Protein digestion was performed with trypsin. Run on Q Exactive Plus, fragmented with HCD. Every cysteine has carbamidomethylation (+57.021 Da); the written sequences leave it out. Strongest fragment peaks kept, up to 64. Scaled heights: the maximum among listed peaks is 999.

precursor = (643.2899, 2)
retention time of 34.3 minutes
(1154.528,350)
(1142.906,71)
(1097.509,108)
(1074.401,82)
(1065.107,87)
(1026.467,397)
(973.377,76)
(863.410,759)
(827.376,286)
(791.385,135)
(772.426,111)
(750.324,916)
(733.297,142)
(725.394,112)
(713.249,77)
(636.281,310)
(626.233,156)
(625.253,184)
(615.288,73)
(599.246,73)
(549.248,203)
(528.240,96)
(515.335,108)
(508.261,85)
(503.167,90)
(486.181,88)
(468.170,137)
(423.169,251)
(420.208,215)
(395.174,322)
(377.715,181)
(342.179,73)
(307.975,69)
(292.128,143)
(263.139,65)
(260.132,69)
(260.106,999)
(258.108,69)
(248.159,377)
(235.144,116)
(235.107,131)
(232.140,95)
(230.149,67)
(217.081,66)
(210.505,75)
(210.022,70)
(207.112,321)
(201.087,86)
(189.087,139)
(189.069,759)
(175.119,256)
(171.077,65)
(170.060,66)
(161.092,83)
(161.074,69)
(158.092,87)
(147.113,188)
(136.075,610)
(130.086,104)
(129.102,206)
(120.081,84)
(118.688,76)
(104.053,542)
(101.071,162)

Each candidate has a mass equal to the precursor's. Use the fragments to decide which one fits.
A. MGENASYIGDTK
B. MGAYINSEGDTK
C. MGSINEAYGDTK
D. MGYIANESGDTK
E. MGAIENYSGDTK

B = MGAYINSEGDTK.

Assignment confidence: confident, 99%
Fragment assignments: y1 (147.113), y2 (248.159), y4 (420.208), y5 (549.248), y6 (636.281), y7 (750.324), y8 (863.410), y9 (1026.467), y10 (1097.509), y11 (1154.528), b2 (189.069), b3 (260.106), b4 (423.169), y1-H2O (129.102), y1-NH3 (130.086), y2-H2O (230.149), y7-NH3 (733.297), a2 (161.074), a4 (395.174), int. SE-CO (189.087), int. AY-CO (207.112), int. SE (217.081), int. AY (235.107), int. GAY (292.128), immonium M (104.053), immonium Y (136.075)